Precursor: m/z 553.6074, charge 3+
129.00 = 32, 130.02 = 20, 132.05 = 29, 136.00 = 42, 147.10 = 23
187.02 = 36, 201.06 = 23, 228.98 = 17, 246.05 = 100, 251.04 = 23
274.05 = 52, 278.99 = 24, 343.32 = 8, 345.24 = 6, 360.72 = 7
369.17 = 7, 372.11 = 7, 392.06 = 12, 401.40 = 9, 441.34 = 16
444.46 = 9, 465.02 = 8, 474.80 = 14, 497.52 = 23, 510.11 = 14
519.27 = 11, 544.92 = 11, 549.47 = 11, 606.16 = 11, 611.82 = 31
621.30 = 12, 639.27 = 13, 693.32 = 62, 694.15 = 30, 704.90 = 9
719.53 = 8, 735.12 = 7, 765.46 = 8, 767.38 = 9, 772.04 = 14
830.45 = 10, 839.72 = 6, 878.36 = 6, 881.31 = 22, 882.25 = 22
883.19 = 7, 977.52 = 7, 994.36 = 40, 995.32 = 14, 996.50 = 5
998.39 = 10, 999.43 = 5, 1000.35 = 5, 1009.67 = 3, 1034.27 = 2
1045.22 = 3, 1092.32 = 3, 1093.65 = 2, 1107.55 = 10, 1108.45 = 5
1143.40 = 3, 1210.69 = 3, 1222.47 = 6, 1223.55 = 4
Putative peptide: SWYDILNKESFEK
Reliability: near certain
PTMs: none; Calculated mass: 1657.7988 Da; Matched intensity: 52%; Bonds covered: 9 of 12; Order not shown by the fragments: S1-W2, S10-E12
Peak annotations: [(129.00, "y1-H2O"), (136.00, "imm. Y"), (147.10, "y1"), (246.05, "a2"), (274.05, "b2"), (441.34, "y7^2"), (497.52, "y8^2"), (510.11, "y4"), (611.82, "y10^2"), (621.30, "y5-H2O"), (639.27, "y5"), (693.32, "y11^2"), (767.38, "y6"), (881.31, "y7"), (994.36, "y8"), (995.32, "y8 isotope"), (1107.55, "y9"), (1108.45, "y9 isotope"), (1222.47, "y10"), (1223.55, "y10 isotope")]

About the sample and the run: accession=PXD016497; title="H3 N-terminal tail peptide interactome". The sample analysed here came from Xenopus laevis. Conditions of this sample: material: egg extract; extract: biotinylated H3.3 N-terminal tail peptide pull-down, streptavidin beads. Digestion of the proteins employed trypsin. MS instrument: Orbitrap Fusion | fragmentation: HCD. MS2 resolution: low (0.5 m/z tolerance).